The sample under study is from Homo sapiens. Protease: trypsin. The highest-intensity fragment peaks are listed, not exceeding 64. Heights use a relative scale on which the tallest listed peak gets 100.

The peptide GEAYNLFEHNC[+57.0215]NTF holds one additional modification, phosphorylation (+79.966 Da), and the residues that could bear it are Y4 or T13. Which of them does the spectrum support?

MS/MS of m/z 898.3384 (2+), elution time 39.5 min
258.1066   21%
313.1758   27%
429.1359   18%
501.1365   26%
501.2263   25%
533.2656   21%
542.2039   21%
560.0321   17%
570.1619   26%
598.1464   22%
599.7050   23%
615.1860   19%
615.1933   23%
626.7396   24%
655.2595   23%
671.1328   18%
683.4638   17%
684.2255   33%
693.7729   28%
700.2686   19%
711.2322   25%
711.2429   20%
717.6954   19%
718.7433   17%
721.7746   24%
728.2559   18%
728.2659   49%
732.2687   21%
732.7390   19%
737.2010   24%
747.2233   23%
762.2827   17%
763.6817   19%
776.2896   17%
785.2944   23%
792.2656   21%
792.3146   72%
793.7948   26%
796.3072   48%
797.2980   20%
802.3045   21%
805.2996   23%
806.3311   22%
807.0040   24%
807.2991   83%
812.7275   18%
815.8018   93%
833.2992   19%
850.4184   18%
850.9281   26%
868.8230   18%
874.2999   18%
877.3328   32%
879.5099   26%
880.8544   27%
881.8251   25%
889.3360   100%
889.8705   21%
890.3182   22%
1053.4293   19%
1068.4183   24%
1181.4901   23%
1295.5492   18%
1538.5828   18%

So it is Y4: GEAY[+79.9663]NLFEHNC[+57.0215]NTF. Checked against b4 at 501.1365, b6 at 728.2659 and y6 at 792.3146: Y4 fits, no fit for T13.

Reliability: 99%
Identified fragments:
889.3360	precursor-H2O++
815.8018	b13++
807.2991	b13-NH3++
792.3146	y6
728.2659	b6
796.3072	y12-H2O++
501.1365	b4
1068.4183	y8
805.2996	y12++
655.2595	y5
1181.4901	y9
598.1464	b5-NH3
258.1066	b3
542.2039	AY[+79.9663]NL internal
711.2429	b6-NH3
700.2686	a6
615.1860	b5
1538.5828	y11
1295.5492	y10